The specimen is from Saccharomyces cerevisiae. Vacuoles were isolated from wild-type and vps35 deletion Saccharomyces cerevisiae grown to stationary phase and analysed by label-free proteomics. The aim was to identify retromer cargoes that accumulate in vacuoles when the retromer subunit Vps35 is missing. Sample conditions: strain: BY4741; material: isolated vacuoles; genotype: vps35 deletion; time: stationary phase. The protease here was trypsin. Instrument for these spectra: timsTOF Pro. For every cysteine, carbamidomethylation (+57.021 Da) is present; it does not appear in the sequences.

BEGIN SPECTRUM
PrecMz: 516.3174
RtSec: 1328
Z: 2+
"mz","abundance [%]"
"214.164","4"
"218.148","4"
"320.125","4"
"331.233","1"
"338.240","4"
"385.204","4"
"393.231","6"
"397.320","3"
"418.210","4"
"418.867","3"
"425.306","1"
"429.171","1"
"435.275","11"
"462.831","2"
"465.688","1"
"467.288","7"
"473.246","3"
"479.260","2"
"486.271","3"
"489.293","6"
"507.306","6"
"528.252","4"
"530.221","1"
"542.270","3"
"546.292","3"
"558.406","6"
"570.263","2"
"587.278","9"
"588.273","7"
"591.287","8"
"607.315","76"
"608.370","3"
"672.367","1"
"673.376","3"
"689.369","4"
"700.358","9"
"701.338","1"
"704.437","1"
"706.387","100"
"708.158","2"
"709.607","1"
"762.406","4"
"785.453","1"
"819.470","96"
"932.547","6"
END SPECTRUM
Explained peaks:
435.275 y3 +FIR
607.315 y5 +GD
706.387 y6 +V
819.470 y7 +L
932.547 y8 +L
425.306 b4
689.369 y6-NH3
507.306 prec-H2O^2
320.125 int(GDF)
385.204 int(LVGD)
Potential peptides:
#1 VLLVGDFIR - 99%
PTMs: none; Calculated monoisotopic mass: 1030.6175 Da; Precursor mass error: +2.6 ppm; Explained intensity: 71%; Bond coverage: 5 of 8; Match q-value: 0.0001; Taxon: Saccharomyces cerevisiae; Observed mass: 1030.620 Da; Residues whose order the peaks leave open: G5-D6, F7-R9